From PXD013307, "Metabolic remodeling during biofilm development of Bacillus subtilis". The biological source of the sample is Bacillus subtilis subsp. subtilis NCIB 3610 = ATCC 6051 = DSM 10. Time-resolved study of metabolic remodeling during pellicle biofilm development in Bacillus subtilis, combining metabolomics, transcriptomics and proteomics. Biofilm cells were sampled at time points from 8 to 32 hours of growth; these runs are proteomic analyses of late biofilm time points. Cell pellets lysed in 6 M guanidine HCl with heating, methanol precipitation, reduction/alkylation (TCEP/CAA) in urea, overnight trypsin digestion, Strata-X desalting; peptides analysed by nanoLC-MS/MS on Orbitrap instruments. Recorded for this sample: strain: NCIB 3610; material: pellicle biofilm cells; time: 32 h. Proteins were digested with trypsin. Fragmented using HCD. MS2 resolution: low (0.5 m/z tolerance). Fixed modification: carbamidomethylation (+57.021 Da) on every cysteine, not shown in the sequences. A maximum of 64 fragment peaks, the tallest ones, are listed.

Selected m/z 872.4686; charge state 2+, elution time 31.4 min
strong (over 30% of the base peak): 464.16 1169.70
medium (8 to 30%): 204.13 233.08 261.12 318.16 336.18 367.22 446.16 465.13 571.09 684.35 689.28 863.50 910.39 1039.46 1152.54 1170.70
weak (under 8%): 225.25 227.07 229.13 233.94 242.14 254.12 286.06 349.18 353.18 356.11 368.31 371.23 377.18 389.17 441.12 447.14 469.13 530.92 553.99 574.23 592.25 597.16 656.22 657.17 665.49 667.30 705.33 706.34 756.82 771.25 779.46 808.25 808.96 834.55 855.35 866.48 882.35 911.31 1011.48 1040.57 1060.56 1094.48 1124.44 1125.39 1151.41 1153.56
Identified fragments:
y(2)	204.13
b(3)	286.06
y(3)-H2O	349.18
y(3)	367.22
y(3) iso1	368.31
y(4)-H2O	446.16
y(4)	464.16
y(4) iso1	465.13
y(9)++	530.92
b(5)	571.09
y(5)-H2O	574.23
y(5)	592.25
y(11)++	665.49
b(6)-NH3	667.30
b(6)	684.35
b(12)++	689.28
y(6)	705.33
y(6) iso1	706.34
y(13)++	779.46
y(7)	834.55
prec-H2O++	863.50
b(8)	910.39
b(8) iso1	911.31
a(9)	1011.48
b(9)	1039.46
b(9) iso1	1040.57
y(9)	1060.56
b(10)	1152.54
b(10) iso1	1153.56
ID: GEVERLPEELKPYGK
Estimated confidence: firm
PTMs: none
Formula: C78H126N20O25
Monoisotopic mass: 1742.9203 Da
Precursor mass error: +1.3 ppm
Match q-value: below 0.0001
Protein: Probable NADH-dependent butanol dehydrogenase 1 (yugJ, O05239)
Location: 17-31
Order taken from the database: G1-E2, P7-E8, G14-K15